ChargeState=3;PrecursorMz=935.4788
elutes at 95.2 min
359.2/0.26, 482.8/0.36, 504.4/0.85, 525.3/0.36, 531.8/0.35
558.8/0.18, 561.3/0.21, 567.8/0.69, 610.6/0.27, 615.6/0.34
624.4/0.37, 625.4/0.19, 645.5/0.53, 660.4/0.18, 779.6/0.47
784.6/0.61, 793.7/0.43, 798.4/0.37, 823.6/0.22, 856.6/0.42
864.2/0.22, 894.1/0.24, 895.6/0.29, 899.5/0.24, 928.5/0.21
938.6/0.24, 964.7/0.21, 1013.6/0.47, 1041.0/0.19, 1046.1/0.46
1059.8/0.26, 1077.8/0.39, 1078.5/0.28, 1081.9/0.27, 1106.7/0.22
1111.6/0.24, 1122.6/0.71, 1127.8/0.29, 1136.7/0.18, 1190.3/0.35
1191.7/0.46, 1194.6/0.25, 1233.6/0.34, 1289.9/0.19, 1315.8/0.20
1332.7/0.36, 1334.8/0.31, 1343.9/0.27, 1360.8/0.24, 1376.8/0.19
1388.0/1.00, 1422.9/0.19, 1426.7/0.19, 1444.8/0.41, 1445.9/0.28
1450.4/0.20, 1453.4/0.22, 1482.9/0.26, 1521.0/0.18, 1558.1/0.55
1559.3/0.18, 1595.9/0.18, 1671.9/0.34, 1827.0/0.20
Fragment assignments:
504.4 → y4
561.3 → y5
660.4 → y6
1191.7 → y10
1388.0 → y12
1444.8 → y13
1558.1 → y14
779.6 → y14^2+
482.8 → b8^2+
1077.8 → b9
567.8 → b10^2+
624.4 → b11^2+
1360.8 → b12
864.2 → b16^2+
1122.6 → b20^2+
1315.8 → b24^2+
1595.9 → b15-H2O
1106.7 → a10
1445.9 → y13 iso1
1559.3 → y14 iso1
Proposed sequence: ERGPEEEHLGILGPVIW(+31.99)AEVGDTIR (strong, 85%)
Mods: dioxidation on W17 | Chemical formula: C123H194N34O41 | Share of listed intensity explained: 39% | Bond coverage: 12 of 24 | Protein's organism: Homo sapiens | Neutral mass: 2803.415 Da | Order taken from the database: E1-H8, P14-V15, W17-E19, D22-I24

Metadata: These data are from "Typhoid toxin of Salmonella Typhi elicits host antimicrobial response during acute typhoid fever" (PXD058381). The origin of the sample is Homo sapiens. Recorded for this sample: material: blood plasma, immunodepleted of 14 abundant proteins. Digested with trypsin. Fragmentation was carried out by CID, with LTQ Orbitrap Elite as the instrument. Low-resolution MS/MS; allow 0.5 m/z on fragment masses.